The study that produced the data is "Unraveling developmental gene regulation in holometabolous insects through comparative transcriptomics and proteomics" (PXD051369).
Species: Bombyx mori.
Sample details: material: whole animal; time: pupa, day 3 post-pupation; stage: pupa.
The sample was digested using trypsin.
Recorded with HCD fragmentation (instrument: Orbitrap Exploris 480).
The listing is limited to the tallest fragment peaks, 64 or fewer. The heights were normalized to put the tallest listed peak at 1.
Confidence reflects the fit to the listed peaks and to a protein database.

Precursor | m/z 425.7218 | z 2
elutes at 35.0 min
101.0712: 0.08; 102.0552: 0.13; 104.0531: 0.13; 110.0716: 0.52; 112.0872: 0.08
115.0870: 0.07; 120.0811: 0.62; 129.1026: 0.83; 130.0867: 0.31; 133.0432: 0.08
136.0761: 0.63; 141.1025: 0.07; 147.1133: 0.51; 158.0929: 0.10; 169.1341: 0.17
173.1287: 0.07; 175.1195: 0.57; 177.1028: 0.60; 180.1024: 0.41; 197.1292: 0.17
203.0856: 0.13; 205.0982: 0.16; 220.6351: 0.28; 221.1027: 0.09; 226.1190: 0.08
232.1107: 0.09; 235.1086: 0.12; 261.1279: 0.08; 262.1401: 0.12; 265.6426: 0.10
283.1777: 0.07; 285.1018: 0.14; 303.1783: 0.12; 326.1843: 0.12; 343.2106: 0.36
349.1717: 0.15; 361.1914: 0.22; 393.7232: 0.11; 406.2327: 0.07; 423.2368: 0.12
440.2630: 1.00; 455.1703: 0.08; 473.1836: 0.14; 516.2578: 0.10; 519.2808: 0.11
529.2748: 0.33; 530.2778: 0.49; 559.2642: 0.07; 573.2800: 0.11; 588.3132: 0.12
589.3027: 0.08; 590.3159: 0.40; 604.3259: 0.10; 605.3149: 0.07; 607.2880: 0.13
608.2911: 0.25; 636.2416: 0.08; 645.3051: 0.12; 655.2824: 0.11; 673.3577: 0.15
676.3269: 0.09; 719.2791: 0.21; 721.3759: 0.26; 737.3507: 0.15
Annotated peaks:
* 147.1133 = y(1)+
* 262.1401 = y(2)+
* 349.1717 = y(3)+
* 519.2808 = y(5)+
* 590.3159 = y(6)+
* 737.3507 = y(7)+
* 261.1279 = b(2)+
* 589.3027 = b(6)+
* 129.1026 = y(1)-H2O+
* 130.0867 = y(1)-NH3+
* 673.3577 = y(7)-CH4SO+
* 197.1292 = b(2)-CH4SO+
* 393.7232 = parent-CH4SO++
* 104.0531 = imm(M)
Proposed peptide: LM[+15.9949]AGLSDK
Estimated confidence: 99%
Calculated mass: 849.4266 Da; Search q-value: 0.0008